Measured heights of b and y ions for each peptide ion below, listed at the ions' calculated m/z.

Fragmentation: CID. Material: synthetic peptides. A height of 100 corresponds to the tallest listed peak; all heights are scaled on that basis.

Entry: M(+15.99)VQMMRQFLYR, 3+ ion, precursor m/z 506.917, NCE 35
175.119 1 y1
226.137 1 y3^2+
247.111 6 b2
299.671 1 y4^2+
338.182 4 y2
375.170 5 b3
397.180 2 b6^2+
441.751 9 y6^2+
451.266 7 y3
461.209 6 b7^2+
506.210 1 b4
507.271 1 y7^2+
534.743 2 b8^2+
572.791 28 y8^2+
591.285 1 b9^2+
598.335 4 y4
636.821 100 y9^2+
637.251 100 b5
672.817 1 b10^2+
686.355 10 y10^2+
726.393 2 y5
793.352 1 b6
882.494 1 y6
921.410 1 b7
1013.535 1 y7
1068.479 1 b8
1144.575 1 y8

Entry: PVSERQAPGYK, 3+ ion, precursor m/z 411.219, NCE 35
147.113 1 y1
197.128 5 b2
232.629 1 y4^2+
268.147 1 y5^2+
284.160 1 b3
285.156 1 b5^2+
310.176 1 y2
332.177 1 y6^2+
349.185 1 b6^2+
367.198 1 y3
384.704 2 b7^2+
410.227 1 y7^2+
433.230 1 b8^2+
461.741 2 b9^2+
464.250 3 y4
474.749 1 y8^2+
518.265 100 y9^2+
535.287 1 y5
543.272 3 b10^2+
567.799 37 y10^2+
569.304 1 b5
663.346 1 y6
697.363 1 b6
768.400 1 b7
819.447 1 y7
922.474 1 b9

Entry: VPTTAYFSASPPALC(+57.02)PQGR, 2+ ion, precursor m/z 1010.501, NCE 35
298.176 1 b3
360.199 1 y3
399.224 1 b4
457.252 12 y4
470.261 2 b5
498.258 1 y9^2+
577.293 1 y11^2+
617.282 18 y5
633.324 4 b6
694.343 1 y13^2+
730.366 7 y6
780.393 6 b7
801.404 2 y7
811.393 1 y15^2+
861.917 1 y16^2+
867.425 2 b8
898.456 9 y8
912.441 1 y17^2+
938.462 10 b9
960.967 3 y18^2+
995.509 100 y9
1025.494 3 b10
1082.541 48 y10
1122.547 2 b11
1153.578 18 y11
1219.599 1 b12
1240.610 28 y12
1290.636 2 b13
1387.679 20 y13
1403.721 8 b14
1550.742 11 y14
1563.751 7 b15
1621.779 2 y15
1660.804 1 b16
1722.827 1 y16
1788.863 1 b17
1823.875 1 y17
1845.884 1 b18

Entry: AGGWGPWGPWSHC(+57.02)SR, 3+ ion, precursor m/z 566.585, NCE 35
175.119 1 y1
186.087 1 b3
262.151 1 y2
280.124 1 y4^2+
323.640 1 y5^2+
372.167 8 b4
416.680 1 y6^2+
422.182 1 y3
429.188 7 b5
465.206 3 y7^2+
493.717 11 y8^2+
526.241 1 b6
559.241 1 y4
586.756 3 y9^2+
635.283 26 y10^2+
646.273 2 y5
663.793 100 y11^2+
712.320 3 b7
718.801 5 b13^2+
756.833 10 y12^2+
762.317 1 b14^2+
769.342 1 b8
785.344 12 y13^2+
813.855 7 y14^2+
832.352 1 y6
866.394 1 b9
929.405 1 y7
986.426 1 y8
1052.474 1 b10
1172.505 1 y9
1269.558 1 y10

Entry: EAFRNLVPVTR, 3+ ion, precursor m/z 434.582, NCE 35
175.119 1 y1
201.087 1 b2
236.648 24 y4^2+
252.632 1 b4^2+
276.167 1 y2
286.182 1 y5^2+
342.724 1 y6^2+
348.155 1 b3
366.195 6 b6^2+
375.235 2 y3
399.745 1 y7^2+
415.730 55 b7^2+
464.256 1 b8^2+
472.288 100 y4
477.796 1 y8^2+
504.257 1 b4
551.330 1 y9^2+
564.314 1 b10^2+
571.356 2 y5
618.299 1 b5
684.440 1 y6
731.383 4 b6
830.452 6 b7

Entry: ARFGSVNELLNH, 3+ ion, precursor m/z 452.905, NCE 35
156.077 3 y1
192.106 1 y3^2+
228.146 2 b2
248.648 5 y4^2+
260.137 1 b5^2+
270.120 13 y2
309.672 14 b6^2+
313.169 3 y5^2+
366.693 21 b7^2+
370.190 42 y6^2+
375.214 1 b3
383.204 100 y3
419.725 3 y7^2+
431.214 57 b8^2+
432.235 5 b4
463.241 1 y8^2+
487.756 44 b9^2+
491.751 1 y9^2+
496.288 42 y4
519.267 6 b5
544.298 8 b10^2+
565.285 2 y10^2+
601.320 1 b11^2+
618.336 31 b6
625.330 19 y5
643.336 1 y11^2+
732.379 5 b7
739.373 12 y6
838.442 1 y7
861.421 5 b8
974.505 1 b9